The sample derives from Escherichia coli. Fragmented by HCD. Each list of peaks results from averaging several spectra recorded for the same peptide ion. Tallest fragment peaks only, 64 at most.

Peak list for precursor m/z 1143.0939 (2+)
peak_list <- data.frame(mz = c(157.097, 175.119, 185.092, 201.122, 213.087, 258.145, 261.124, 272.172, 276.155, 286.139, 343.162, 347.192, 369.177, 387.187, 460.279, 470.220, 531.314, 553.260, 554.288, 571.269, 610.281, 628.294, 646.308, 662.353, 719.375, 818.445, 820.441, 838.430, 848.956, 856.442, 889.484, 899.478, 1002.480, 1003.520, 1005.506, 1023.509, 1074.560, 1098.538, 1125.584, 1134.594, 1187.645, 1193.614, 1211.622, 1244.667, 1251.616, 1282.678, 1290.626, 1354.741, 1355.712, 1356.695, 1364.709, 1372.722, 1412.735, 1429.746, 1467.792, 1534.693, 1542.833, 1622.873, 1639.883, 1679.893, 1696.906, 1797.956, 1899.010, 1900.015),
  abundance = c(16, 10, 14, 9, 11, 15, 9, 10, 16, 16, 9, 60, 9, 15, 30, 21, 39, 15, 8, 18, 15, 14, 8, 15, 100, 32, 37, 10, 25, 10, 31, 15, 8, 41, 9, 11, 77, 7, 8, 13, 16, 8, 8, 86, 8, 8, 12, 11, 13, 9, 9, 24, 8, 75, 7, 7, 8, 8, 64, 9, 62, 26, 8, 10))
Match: GVETTTGPLGQGIANAVGMAIAEK
How sure: 99%
Mods: none | Molecular formula: C97H165N27O34S | Theoretical neutral mass: 2284.1733 Da | Bonds covered: 21 of 23 | Organism: Escherichia coli
Labelled peaks:
mz,ion
719.38,y_7
1244.67,y_13
1074.56,y_11
1429.75,y_15
1639.88,y_17
1696.91,y_18
347.19,y_3
1003.52,y_10
531.31,y_5
820.44,y_17++
818.45,y_8
889.48,y_9
460.28,y_4
1797.96,y_19
848.96,y_18++
1372.72,y_14
470.22,b_5-H2O
571.27,b_6-H2O
157.10,b_2
1187.65,y_12
286.14,b_3
276.16,y_2
387.19,b_4
899.48,y_19++
662.35,y_6
258.15,a_3
628.29,b_7-H2O
1355.71,y_14-NH3
1023.51,b_11-H2O
1900.02,y_20 isotope
838.43,b_9-H2O
856.44,b_9
1679.89,y_18-NH3
369.18,b_4-H2O
1356.70,y_14-NH3 isotope
1211.62,b_13
1412.74,y_15-NH3
1622.87,y_17-NH3
1193.61,b_13-H2O
1542.83,y_16
646.31,b_7
1899.01,y_20
1098.54,b_12